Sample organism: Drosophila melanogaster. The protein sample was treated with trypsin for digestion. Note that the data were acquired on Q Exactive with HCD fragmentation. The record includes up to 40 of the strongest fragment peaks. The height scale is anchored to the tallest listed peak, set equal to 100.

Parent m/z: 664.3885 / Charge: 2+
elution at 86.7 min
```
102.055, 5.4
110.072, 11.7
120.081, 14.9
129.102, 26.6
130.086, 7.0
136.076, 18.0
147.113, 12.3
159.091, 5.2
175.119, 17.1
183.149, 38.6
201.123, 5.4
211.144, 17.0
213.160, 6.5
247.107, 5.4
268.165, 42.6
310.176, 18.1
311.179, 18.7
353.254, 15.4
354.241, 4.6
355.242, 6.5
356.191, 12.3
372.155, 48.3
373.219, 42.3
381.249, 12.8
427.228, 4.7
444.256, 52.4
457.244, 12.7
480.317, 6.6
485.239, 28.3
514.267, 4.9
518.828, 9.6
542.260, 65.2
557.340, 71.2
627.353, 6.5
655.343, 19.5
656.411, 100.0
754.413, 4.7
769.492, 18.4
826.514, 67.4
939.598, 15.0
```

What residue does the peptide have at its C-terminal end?
R (arginine).

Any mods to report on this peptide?
No, none.

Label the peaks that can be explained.
  175.119 y1
  373.219 y3
  444.256 y4
  557.340 y5
  656.411 y6
  769.492 y7
  826.514 y8
  939.598 y9
  518.828 y10(2+)
  356.191 y3-NH3
  427.228 y4-NH3
  372.155 b3-NH3
  485.239 b4-NH3
  542.260 b5-NH3
  655.343 b6-NH3
  754.413 b7-NH3
  183.149 internal-PL-CO
  211.144 internal-PL
  213.160 internal-LV
  268.165 internal-PLG
  381.249 internal-PLGL
  480.317 internal-PLGLV
  136.076 immonium Y

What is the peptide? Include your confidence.
QYPLGLVLAPTR (0.99)

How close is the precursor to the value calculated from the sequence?
Calc. m/z 664.3903, error -2.7 ppm.

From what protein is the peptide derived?
ATP-dependent RNA helicase bel (bel, Q9VHP0), residues 377 to 388; number of other genes with the same peptide: 1.